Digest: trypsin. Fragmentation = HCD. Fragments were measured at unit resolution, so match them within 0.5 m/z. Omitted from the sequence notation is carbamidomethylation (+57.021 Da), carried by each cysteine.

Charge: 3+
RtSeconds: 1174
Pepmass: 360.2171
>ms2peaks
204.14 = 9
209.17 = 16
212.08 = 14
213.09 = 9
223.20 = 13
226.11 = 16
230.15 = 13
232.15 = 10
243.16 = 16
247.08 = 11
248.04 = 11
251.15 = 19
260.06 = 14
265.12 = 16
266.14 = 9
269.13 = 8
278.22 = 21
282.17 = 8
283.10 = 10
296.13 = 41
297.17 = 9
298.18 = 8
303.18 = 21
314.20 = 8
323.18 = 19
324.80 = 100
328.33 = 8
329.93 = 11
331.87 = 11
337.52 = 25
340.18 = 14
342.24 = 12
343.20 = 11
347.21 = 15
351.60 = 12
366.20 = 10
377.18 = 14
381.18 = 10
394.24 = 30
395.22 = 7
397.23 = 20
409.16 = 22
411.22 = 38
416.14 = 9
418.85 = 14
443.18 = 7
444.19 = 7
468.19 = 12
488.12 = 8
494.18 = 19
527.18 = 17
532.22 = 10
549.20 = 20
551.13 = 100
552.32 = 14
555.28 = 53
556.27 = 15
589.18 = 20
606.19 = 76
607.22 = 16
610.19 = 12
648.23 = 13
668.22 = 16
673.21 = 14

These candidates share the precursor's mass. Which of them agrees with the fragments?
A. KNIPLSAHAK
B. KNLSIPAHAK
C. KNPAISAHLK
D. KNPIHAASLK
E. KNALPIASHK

C

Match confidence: near certain
What each peak is: b(2)-NH3+ (226.11), b(2)+ (243.16), y(5)-H2O++ (269.13), y(5)++ (278.22), b(3)-NH3+ (323.18), b(3)+ (340.18), b(4)-NH3+ (394.24), b(4)-NH3+ iso1 (395.22), y(3)+ (397.23), b(4)+ (411.22), y(8)++ (418.85), y(4)+ (468.19), y(5)+ (555.28), y(5)+ iso1 (556.27)